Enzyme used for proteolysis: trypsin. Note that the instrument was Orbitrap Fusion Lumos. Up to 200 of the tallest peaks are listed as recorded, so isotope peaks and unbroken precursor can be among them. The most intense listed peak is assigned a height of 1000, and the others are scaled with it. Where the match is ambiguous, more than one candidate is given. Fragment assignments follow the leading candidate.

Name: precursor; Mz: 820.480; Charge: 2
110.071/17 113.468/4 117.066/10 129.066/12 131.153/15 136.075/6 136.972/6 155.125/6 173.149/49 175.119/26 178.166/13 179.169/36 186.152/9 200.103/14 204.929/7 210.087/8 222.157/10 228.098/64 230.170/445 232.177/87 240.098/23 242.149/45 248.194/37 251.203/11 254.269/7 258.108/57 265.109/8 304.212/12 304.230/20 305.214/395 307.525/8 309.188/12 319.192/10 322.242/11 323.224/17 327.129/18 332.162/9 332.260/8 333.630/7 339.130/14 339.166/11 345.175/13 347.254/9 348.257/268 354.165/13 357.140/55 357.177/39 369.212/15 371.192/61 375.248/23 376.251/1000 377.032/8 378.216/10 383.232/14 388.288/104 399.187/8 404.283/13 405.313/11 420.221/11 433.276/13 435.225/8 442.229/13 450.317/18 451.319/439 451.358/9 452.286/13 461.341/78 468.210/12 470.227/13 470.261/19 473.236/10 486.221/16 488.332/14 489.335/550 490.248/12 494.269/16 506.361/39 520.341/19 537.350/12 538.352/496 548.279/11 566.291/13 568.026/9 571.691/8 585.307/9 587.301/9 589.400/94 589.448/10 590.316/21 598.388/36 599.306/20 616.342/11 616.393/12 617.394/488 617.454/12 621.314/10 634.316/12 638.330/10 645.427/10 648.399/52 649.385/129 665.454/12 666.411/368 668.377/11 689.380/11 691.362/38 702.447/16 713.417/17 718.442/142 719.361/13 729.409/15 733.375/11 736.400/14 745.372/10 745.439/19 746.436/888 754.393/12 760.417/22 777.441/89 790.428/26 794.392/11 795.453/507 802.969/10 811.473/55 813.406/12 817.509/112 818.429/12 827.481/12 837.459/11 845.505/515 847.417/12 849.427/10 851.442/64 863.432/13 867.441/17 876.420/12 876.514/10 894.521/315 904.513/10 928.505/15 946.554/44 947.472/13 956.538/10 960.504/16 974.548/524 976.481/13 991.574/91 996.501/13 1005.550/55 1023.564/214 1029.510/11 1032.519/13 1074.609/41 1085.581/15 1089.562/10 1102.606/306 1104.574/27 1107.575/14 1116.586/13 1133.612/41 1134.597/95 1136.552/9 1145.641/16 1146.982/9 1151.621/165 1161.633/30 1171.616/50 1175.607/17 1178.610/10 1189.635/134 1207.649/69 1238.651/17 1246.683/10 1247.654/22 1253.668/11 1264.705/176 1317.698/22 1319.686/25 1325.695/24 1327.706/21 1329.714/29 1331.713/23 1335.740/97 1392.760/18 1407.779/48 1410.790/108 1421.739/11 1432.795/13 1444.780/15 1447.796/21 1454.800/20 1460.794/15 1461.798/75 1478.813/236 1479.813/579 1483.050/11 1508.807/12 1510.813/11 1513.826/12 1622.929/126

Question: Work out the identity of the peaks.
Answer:
  451.319 y1
  538.352 y2
  666.411 y3
  795.453 y4
  894.521 y5
  1023.564 y6
  1151.621 y7
  1264.705 y8
  376.251 b1
  489.335 b2
  617.394 b3
  746.436 b4
  845.505 b5
  974.548 b6
  1102.606 b7
  1189.635 b8
  520.341 y2-H2O
  648.399 y3-H2O
  649.385 y3-NH3
  777.441 y4-H2O
  876.514 y5-H2O
  1005.550 y6-H2O
  1133.612 y7-H2O
  1134.597 y7-NH3
  729.409 b4-NH3
  956.538 b6-H2O
  1085.581 b7-NH3
  348.257 a1
  461.341 a2
  589.400 a3
  718.442 a4
  817.509 a5
  946.554 a6
  1074.609 a7
  811.473 prec-H2O^2
  240.098 internal QE-H2O
  242.149 internal LQ
  258.108 internal QE
  339.166 internal QEV-H2O
  357.177 internal QEV
  371.192 internal LQE
  470.261 internal LQEV
  486.221 internal QEVE
  305.214 whole tag

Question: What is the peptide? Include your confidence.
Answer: (tmtpro)-ALQEVEQSK(tmtpro)
Assignment confidence: confident, 99%
Competing matches: none

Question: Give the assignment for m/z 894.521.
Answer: Ion: y5. m/z: 894.521. Corresponds to the last 5 residues (VEQSK), charge 1+.

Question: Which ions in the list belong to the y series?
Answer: y1, y2, y3, y4, y5, y6, y7 and y8.

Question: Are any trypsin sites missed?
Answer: Count: 0.

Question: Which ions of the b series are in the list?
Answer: b1, b2, b3, b4, b5, b6, b7 and b8.